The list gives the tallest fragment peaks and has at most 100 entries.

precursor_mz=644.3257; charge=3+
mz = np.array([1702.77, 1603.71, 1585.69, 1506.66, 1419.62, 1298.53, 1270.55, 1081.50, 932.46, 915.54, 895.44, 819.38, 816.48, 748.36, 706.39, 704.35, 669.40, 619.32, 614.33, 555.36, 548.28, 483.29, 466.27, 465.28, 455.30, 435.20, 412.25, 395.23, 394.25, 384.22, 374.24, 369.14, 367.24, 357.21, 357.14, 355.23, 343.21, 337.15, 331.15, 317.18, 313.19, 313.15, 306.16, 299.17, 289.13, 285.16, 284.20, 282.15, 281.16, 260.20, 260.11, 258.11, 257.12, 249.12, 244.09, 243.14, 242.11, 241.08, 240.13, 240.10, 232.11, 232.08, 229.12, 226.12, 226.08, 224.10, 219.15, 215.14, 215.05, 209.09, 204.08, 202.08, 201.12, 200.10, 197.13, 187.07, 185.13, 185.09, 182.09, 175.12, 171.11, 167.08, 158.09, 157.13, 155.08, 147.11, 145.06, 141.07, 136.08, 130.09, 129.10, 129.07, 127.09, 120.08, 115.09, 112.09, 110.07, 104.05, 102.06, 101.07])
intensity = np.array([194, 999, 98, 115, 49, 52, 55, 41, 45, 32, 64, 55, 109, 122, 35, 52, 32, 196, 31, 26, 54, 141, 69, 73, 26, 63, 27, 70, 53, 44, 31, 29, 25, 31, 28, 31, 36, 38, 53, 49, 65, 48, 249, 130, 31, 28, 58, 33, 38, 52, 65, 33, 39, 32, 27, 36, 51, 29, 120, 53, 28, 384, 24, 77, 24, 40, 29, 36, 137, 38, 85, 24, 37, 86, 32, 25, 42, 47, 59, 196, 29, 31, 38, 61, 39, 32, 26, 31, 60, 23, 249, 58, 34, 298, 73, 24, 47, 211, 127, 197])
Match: QAVLAMQQELDSNENKL (confidence 99%)
Bond coverage: 10 of 16
Protein match: N5-carboxyaminoimidazole ribonucleotide mutase (purE, A0A0B7GTV9)
Protein positions: 148-164
Stretches of unproven order: Q1-A2, Q7-E9, S12-E14, K16-L17
Peak assignments:
| m/z | ion |
|---|---|
| 260.20 | y2 |
| 374.24 | y3 |
| 704.35 | y6 |
| 819.38 | y7 |
| 932.46 | y8 |
| 200.10 | b2 |
| 299.17 | b3 |
| 412.25 | b4 |
| 483.29 | b5 |
| 614.33 | b6 |
| 357.21 | y3-NH3 |
| 243.14 | y4-H2O^2 |
| 182.09 | b2-H2O |
| 281.16 | b3-H2O |
| 282.15 | b3-NH3 |
| 394.25 | b4-H2O |
| 395.23 | b4-NH3 |
| 465.28 | b5-H2O |
| 466.27 | b5-NH3 |
| 101.07 | a1 |
| 455.30 | a5 |
| 102.06 | E immonium |
| 104.05 | M immonium |

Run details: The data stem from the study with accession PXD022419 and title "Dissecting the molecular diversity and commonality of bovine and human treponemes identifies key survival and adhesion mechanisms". Recorded for this sample: material: cell pellet. Proteins were digested with trypsin. MS/MS acquired on Q Exactive.